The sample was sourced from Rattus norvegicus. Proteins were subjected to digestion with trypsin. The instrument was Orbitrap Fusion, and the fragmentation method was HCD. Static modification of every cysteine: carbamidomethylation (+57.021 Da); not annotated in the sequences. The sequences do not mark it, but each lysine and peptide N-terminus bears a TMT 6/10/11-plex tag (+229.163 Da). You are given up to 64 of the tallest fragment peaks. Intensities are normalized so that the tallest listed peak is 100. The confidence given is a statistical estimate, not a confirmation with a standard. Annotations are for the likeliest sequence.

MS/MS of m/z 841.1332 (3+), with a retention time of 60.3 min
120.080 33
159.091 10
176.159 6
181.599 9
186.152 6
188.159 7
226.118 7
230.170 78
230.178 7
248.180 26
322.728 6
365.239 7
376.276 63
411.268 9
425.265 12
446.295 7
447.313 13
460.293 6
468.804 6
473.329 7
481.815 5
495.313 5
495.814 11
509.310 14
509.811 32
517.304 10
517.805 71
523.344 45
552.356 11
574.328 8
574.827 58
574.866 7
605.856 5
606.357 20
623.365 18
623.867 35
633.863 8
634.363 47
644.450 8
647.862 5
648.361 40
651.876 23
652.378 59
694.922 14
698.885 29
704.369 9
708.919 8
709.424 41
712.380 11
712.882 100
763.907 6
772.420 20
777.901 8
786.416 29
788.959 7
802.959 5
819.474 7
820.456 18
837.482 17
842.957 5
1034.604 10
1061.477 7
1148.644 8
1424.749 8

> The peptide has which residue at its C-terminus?
K = lysine.

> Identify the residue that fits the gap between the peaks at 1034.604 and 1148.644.
The step is 114.040; asparagine (N) has residue mass 114.043 and matches it.

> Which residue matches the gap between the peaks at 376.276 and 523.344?
The distance between the peaks is 147.068, which fits the residue mass of phenylalanine (F), 147.068.

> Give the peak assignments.
376.276 y1 +K | 523.344 y2 +F | 709.424 y3 +W | 837.482 y4 +Q | 644.450 b2 +GK | 322.728 b2²⁺ | 460.293 b4²⁺ +FQ | 1034.604 b5 +D | 517.805 b5²⁺ | 1148.644 b6 +N | 574.827 b6²⁺ | 648.361 b7²⁺ +F | 1424.749 b8 +E | 712.882 b8²⁺ | 786.416 b9²⁺ +F | 842.957 b10²⁺ +I | 819.474 y4-H2O | 820.456 y4-NH3 | 704.369 b8-NH3²⁺ | 777.901 b9-NH3²⁺ | 120.080 immonium F | 159.091 immonium W | 230.170 tag ion

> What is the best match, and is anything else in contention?
GKFQDNFEFIQWFK
Match confidence: high